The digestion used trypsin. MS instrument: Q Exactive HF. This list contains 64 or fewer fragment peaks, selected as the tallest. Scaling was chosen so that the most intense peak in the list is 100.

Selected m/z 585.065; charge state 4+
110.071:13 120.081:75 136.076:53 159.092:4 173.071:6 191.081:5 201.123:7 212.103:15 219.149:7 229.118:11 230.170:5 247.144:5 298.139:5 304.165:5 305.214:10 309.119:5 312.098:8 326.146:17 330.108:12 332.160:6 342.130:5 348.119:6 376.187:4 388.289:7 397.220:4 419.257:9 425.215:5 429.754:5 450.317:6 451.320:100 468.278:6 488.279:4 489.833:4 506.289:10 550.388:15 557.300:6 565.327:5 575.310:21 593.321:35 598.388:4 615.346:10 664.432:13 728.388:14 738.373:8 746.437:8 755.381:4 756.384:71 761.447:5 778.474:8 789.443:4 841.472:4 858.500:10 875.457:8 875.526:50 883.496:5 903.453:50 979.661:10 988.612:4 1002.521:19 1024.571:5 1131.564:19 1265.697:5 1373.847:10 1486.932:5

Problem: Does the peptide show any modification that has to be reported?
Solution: Reportable modification: yes; a TMTpro tag on the N-terminus, dioxidation on W8 and a TMTpro tag on K14.

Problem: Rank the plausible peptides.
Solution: (tmtpro)-NSSYFVEW(diox)IPNNVK(tmtpro)
Conf.: 0.90

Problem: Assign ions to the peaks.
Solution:
120.081  F immonium
136.076  Y immonium
159.092  W immonium
201.123  internal-VE-CO
212.103  internal-PN
219.149  internal-FV-CO
229.118  internal-VE
247.144  internal-FV
304.165  internal-W(diox)I-CO
305.214  intact tag
326.146  internal-PNN
330.108  internal-EW(diox)-H2O
332.160  internal-W(diox)I
348.119  internal-EW(diox)
376.187  internal-FVE
419.257  b1
425.215  internal-PNNV
429.754  y5-NH3++
451.320  y1
488.279  b2-H2O
506.289  b2
550.388  y2
565.327  a3
575.310  b3-H2O
593.321  b3
664.432  y3
728.388  a4
738.373  b4-H2O
756.384  b4
761.447  y4-NH3
778.474  y4
858.500  y5-NH3
875.457  a5
875.526  y5
903.453  b5
988.612  y6
1002.521  b6
1131.564  b7